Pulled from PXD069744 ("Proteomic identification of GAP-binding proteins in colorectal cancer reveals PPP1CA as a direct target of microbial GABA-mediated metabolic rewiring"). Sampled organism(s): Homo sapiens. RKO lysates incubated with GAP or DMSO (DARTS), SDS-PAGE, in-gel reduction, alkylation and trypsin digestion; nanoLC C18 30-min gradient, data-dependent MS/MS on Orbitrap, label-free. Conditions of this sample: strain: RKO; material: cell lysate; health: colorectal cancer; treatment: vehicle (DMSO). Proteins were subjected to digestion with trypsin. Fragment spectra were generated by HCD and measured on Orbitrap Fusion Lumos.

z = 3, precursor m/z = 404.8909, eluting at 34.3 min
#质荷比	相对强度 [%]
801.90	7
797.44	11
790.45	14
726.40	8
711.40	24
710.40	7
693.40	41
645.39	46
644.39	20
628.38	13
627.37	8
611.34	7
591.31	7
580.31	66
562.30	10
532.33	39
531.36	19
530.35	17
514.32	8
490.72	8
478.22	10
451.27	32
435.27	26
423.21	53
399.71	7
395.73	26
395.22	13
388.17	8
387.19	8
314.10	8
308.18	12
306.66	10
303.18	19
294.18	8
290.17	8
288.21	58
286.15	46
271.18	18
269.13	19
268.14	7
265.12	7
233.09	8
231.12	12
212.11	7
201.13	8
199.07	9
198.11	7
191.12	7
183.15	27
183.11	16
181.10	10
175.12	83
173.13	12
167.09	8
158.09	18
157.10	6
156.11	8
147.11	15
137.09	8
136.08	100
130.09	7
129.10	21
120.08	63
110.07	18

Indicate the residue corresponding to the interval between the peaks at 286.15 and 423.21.
Gap: 137.06 | Match: histidine (H) | Residue mass: 137.06

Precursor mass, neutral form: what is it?
1211.651 Da. Working: subtract the proton mass 1.00728 from the m/z, then multiply by 3.

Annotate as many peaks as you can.
175.12	y1+ +R
288.21	y2+ +L
451.27	y3+ +Y
580.31	y4+ +E
693.40	y5+ +L
790.45	y6+ +P
395.73	y6++
286.15	b2+ +ER
423.21	b3+ +H
212.11	b3++
158.09	y1-NH3+
271.18	y2-NH3+
562.30	y4-H2O+
268.14	b2-H2O+
269.13	b2-NH3+
308.18	b5-H2O++
395.22	a3+
110.07	imm. H
136.08	imm. Y

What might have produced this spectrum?
ERHPLEYLR, 0.99

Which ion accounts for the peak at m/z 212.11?
The peak at m/z 212.11 is assigned to b3++, which represents the first 3 residues (ERH), charge 2+.

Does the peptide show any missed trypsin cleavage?
1 altogether: after R2.